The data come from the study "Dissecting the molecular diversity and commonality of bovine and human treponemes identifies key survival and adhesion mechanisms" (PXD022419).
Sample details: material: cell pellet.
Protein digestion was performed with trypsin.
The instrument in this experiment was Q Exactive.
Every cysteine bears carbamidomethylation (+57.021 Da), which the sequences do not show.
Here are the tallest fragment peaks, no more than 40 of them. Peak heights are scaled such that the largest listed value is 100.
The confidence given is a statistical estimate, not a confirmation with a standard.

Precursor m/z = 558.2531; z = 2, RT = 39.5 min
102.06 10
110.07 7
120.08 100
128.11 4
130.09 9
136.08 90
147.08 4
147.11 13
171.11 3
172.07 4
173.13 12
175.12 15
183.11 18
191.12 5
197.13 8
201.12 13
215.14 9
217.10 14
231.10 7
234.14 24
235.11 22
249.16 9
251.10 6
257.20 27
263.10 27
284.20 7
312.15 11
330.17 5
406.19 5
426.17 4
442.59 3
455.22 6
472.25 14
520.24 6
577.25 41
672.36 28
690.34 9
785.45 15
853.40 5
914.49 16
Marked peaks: immonium F 120.08; immonium Y 136.08; y6 577.25; b2 263.10; y2 234.14; a2 235.11; y1 147.11; y7 690.34; y1-NH3 130.09; y5 520.24; y8 853.40; y4 406.19; b3 426.17; int(GN) 172.07; int(IG) 171.11
Ranked matches: {"FDYIGNGDSK": "99%"}
Formula: C49H70N12O18
Precursor mass error: -1.3 ppm
Cleavages seen: 7 of 9
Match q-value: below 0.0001
Observed mass: 1114.492 Da
Apparently also in the isolation window: VTEILSPAER (2+), giving y1 175.12; b2 201.12; b3 330.17; y4 472.25; y6 672.36; y7 785.45; y8 914.49